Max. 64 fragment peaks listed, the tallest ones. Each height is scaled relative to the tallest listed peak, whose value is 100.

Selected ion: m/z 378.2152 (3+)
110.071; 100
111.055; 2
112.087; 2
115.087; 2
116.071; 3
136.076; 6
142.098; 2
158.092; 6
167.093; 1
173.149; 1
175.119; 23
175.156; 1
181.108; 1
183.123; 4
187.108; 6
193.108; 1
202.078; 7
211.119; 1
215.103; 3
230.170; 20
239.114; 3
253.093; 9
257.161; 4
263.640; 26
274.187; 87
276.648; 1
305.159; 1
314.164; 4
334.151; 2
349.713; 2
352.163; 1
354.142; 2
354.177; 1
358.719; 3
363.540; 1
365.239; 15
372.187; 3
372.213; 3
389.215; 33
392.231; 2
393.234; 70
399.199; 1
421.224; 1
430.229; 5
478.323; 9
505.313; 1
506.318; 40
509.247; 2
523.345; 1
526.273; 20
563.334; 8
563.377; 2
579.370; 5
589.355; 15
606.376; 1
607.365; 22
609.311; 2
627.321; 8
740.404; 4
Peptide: [+229.1629]-YLTHDVR
Conf.: 99%
Modifications: a TMT 6/10/11-plex tag on the N-terminus
Molecular formula: C48[13C]4H82N13[15N]O14
Monoisotopic mass: 1131.6239 Da
Precursor mass error: -0.2 ppm
Intensity explained: 91%
Annotation: 110.071: Imm-H | 274.187: y2 | 393.234: b1 | 506.318: b2 | 389.215: y3 | 263.640: y4^2+ | 175.119: y1 | 607.365: b3 | 526.273: y4 | 230.170: cleaved tag | 365.239: a1 | 589.355: b3-18 | 478.323: a2 | 253.093: internal HD | 627.321: y5 | 136.076: Imm-Y | 187.108: internal DV-28 | 158.092: y1-17 | 430.229: b5^2+ | 579.370: a3 | 257.161: y2-17 | 740.404: y6 | 314.164: y5^2+ | 372.213: precursor-18^3+ | 239.114: internal TH | 372.187: y3-17 | 215.103: internal DV | 112.087: Imm-R-17 | 509.247: y4-17 | 609.311: y5-18 | 354.142: internal THD | 211.119: internal TH-28 | 352.163: internal HDV | 305.159: y5-18^2+ | 421.224: b5-18^2+

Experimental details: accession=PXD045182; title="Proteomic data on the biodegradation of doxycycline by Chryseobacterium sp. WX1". Sample organism: Chryseobacterium sp. P567. The sample: strain: WX1; material: cells; time: 24 h; medium: doxycycline degradation medium. Protein digestion was performed with trypsin. These are HCD spectra acquired on Orbitrap Exploris 480.